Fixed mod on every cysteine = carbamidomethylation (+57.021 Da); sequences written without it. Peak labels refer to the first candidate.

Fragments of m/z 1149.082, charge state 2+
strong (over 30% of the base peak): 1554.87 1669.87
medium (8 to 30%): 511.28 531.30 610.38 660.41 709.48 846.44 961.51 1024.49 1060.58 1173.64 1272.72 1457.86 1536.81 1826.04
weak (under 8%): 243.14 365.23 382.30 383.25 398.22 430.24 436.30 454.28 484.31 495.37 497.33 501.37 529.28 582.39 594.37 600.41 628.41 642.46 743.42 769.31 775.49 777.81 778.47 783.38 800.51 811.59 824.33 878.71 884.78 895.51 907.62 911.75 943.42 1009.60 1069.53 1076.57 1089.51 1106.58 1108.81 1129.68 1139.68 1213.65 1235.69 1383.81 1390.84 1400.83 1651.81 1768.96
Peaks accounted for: 531.30 = y5 | 660.41 = y6 +E | 775.49 = y7 +D | 846.44 = y8 +A | 961.51 = y9 +D | 1060.58 = y10 +V | 1173.64 = y11 +L | 1272.72 = y12 +V | 1400.83 = y13 +Q | 1457.86 = y14 +G | 1554.87 = y15 +P | 1669.87 = y16 +D | 1768.96 = y17 +V | 1826.04 = y18 +G | 243.14 = b2 +EL | 529.28 = b6 | 628.41 = b7 +V | 743.42 = b8 +D | 642.46 = y6-H2O | 943.42 = y9-H2O | 1383.81 = y13-NH3 | 1536.81 = y15-H2O | 1651.81 = y16-H2O | 383.25 = b4-H2O | 454.28 = b5-H2O | 511.28 = b6-H2O | 610.38 = b7-H2O | 1106.58 = b12-H2O | 501.37 = a6 | 600.41 = a7
Plausible peptides: {"ELASAGVDPGQVLVDADEPTSVK": 0.99}
Formula: C98H161N25O38
Explained intensity: 73%
Bonds covered: 15 of 22
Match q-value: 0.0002
Precursor neutral mass: 2296.149 Da
Residues whose order the peaks leave open: E1-L2, A3-A5, P19-K23

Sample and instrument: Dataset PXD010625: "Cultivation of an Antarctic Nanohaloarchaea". Recorded for this sample: run type: fraction series; organism: Candidatus Nanohaloarchaeum antarcticus with Halorubrum lacusprofundi (enrichment co-culture); material: cells (whole cell protein extract); extract: SDS-PAGE gel slice, in-gel trypsin digest; fraction: gel slice 52-95 kDa. Proteolytic enzyme: trypsin. The peptides were measured on Orbitrap Fusion Lumos. Expect fragment mass errors of up to 0.5 m/z.